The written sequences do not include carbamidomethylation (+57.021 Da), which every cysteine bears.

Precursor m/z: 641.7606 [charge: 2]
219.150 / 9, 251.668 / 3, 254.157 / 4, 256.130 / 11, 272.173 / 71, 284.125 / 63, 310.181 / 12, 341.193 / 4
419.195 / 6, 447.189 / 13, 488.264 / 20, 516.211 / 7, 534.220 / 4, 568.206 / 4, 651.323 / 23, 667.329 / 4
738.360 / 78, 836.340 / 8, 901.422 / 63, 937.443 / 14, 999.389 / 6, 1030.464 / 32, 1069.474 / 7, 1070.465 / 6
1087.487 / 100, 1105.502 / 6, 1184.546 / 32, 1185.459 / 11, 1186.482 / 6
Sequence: PGEYSYFS[Phospho]PR, probability 99%
Mods: phosphorylation on S8
Elemental formula: C56H76N13O20P
Calculated monoisotopic mass: 1281.5067 Da
Precursor error: -0.1 ppm
Matched intensity: 83%
Bonds covered: 5 of 9
Protein match: Condensin complex subunit 2 (NCAPH, Q15003)
Protein positions: 425-434
Taxon: Homo sapiens
Measured neutral mass: 1281.507 Da
Order not fixed by the main ion series: G2-E3, Y6-S8, P9-R10
Labelled peaks:
219.150 / 9 n/a, 251.668 / 3 n/a, 254.157 / 4 n/a, 256.130 / 11 a3+, 272.173 / 71 y2+, 284.125 / 63 b3+, 310.181 / 12 n/a, 341.193 / 4 y3-H3PO4+
419.195 / 6 a4+, 447.189 / 13 b4+, 488.264 / 20 y4-H3PO4+, 516.211 / 7 b5-H2O+, 534.220 / 4 b5+, 568.206 / 4 n/a, 651.323 / 23 y5-H3PO4+, 667.329 / 4 n/a
738.360 / 78 y6-H3PO4+, 836.340 / 8 y6+, 901.422 / 63 y7-H3PO4+, 937.443 / 14 n/a, 999.389 / 6 y7+, 1030.464 / 32 y8-H3PO4+, 1069.474 / 7 n/a, 1070.465 / 6 n/a
1087.487 / 100 y9-H3PO4+, 1105.502 / 6 n/a, 1184.546 / 32 n/a, 1185.459 / 11 y9+, 1186.482 / 6 n/a

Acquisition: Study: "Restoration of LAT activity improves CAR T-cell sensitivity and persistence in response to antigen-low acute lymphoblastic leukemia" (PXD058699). Sampled organism(s): Homo sapiens. The study asks why CD22BBz CAR T-cells respond poorly to antigen-low leukemia, using SILAC phosphoproteomics. CD22BBz CAR Jurkat cells were co-incubated for 15 minutes with NALM6 cells expressing wild-type or low CD22. Heavy and light CAR-Jurkat cells were mixed per replicate, with label-flip in two of four replicates. Enzymatic digestion was performed using trypsin. The instrument in this experiment was Q Exactive HF-X. Fragment peaks have been charge-reduced to 1+ wherever their charge could be determined.